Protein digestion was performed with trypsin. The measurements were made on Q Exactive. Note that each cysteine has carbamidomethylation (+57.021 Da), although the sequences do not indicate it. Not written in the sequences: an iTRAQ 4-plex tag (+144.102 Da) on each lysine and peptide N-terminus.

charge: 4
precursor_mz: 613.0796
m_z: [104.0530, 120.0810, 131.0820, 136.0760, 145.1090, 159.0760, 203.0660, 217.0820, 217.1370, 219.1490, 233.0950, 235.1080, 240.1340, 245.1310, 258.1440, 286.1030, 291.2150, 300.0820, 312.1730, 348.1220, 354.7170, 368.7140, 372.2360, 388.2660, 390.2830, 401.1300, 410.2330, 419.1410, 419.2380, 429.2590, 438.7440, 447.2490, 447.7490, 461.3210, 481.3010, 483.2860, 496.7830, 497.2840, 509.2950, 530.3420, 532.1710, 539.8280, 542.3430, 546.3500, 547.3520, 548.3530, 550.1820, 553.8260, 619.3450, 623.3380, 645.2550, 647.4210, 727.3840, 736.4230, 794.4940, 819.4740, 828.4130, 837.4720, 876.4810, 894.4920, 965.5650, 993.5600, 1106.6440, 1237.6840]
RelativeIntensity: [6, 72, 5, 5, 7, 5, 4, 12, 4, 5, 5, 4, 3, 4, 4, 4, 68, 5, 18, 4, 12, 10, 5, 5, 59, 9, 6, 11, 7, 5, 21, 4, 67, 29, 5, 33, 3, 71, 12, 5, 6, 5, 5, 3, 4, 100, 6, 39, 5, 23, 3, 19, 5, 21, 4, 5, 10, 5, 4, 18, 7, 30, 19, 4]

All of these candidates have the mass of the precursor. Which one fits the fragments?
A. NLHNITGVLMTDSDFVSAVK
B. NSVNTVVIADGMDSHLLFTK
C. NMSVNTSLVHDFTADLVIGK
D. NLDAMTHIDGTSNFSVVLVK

Answer: A

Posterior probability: 99%
Identified fragments:
- 291.2150: y1
- 390.2830: y2
- 461.3210: y3
- 548.3530: y4
- 647.4210: y5
- 794.4940: y6
- 372.2360: b2
- 509.2950: b3
- 623.3380: b4
- 312.1730: b4 2+
- 736.4230: b5
- 368.7140: b5 2+
- 837.4720: b6
- 419.2380: b6 2+
- 894.4920: b7
- 447.7490: b7 2+
- 993.5600: b8
- 497.2840: b8 2+
- 1106.6440: b9
- 553.8260: b9 2+
- 1237.6840: b10
- 619.3450: b10 2+
- 727.3840: b12 2+
- 828.4130: b14 2+
- 530.3420: y4-H2O
- 410.2330: b6-H2O 2+
- 876.4810: b7-H2O
- 438.7440: b7-H2O 2+
- 481.3010: a3
- 965.5650: a8
- 131.0820: internal TG-CO
- 159.0760: internal TG
- 203.0660: internal DS
- 217.0820: internal TD
- 217.1370: internal LM-CO
- 233.0950: internal MT
- 240.1340: internal TGV-H2O
- 245.1310: internal LM
- 258.1440: internal TGV
- 348.1220: internal MTD
- 419.1410: internal TDSD
- 104.0530: M immonium
- 120.0810: F immonium
- 145.1090: whole tag